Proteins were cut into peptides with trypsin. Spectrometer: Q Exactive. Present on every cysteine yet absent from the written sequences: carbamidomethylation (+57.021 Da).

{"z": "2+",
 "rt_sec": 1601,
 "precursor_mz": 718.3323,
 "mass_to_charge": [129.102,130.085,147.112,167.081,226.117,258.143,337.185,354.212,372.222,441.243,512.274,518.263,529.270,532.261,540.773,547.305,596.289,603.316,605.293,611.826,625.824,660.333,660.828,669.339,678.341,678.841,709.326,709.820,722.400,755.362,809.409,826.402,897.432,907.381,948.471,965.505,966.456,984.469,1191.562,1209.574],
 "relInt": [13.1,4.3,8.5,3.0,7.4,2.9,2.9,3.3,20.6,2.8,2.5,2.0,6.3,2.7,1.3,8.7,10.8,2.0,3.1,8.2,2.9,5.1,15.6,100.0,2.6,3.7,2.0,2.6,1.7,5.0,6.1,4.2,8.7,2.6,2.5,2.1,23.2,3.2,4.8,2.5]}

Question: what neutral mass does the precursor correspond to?
(m/z − 1.00728) × 2 = 1434.650 Da.

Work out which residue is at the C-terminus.
Lysine, symbol K.

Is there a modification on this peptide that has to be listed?
Yes. Modification entry: phosphorylation on S9.

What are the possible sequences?
DEKRPEAAS(ph)PQK (firm, 99%)

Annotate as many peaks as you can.
y1 at 147.112; y3 at 372.222; y8 at 907.381; y10++ at 596.289; b4 at 529.270; b6 at 755.362; b7 at 826.402; b8 at 897.432; y1-H2O at 129.102; y1-NH3 at 130.085; y2-NH3 at 258.143; y3-H2O at 354.212; y4-H3PO4 at 441.243; y5-H3PO4 at 512.274; y8-H3PO4 at 809.409; y9-H3PO4 at 965.505; y10-H3PO4++ at 547.305; y11-H3PO4++ at 611.826; b9-H3PO4 at 966.456; b10-H3PO4++ at 532.261; b11-H3PO4 at 1191.562; parent-H3PO4++ at 669.339; parent-H2O++ at 709.326; parent-NH3++ at 709.820; int PQ at 226.117

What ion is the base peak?
Assignment for m/z 669.339: parent-H3PO4++, i.e. the whole peptide after loss of phosphoric acid.